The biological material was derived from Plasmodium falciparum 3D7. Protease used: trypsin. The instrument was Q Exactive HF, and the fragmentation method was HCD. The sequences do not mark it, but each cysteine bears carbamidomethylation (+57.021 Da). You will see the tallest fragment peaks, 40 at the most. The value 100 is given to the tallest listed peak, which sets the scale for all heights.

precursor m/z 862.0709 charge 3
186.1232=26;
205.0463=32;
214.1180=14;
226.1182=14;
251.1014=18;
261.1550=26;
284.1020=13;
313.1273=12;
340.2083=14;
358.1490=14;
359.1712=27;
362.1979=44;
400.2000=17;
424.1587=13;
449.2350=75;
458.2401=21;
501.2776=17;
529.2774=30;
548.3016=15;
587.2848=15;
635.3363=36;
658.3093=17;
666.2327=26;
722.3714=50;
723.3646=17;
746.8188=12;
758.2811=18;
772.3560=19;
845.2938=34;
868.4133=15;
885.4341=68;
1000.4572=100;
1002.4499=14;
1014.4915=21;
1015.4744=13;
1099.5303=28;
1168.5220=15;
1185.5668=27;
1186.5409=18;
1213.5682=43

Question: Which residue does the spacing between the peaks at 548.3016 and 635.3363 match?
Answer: Gap 87.0347: serine (S), residue mass 87.0320.

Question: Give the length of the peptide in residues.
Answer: 23 residues long.

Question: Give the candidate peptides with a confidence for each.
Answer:
- APFNVENLENGWNVDYSSVSTNK, near certain, 99%

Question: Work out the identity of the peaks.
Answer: 1000.4572 y9; 449.2350 y4; 885.4341 b8; 722.3714 y7; 362.1979 y3; 1213.5682 y11; 635.3363 y6; 529.2774 b5; 1099.5303 y10; 359.1712 internal-PFN; 1185.5668 b11; 261.1550 y2; 186.1232 internal-NV-CO; 1014.4915 b9; 458.2401 internal-PFNV; 772.3560 b7; 251.1014 internal-YS; 658.3093 b6; 501.2776 a5; 400.2000 internal-WNV; 868.4133 b8-NH3; 587.2848 internal-PFNVE; 1168.5220 b11-NH3; 548.3016 y5; 214.1180 internal-NV; 358.1490 internal-NGW

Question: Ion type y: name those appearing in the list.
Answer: y2, y3, y4, y5, y6, y7, y9, y10 and y11.

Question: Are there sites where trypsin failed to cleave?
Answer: No, none.

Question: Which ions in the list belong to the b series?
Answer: b5, b6, b7, b8, b9 and b11.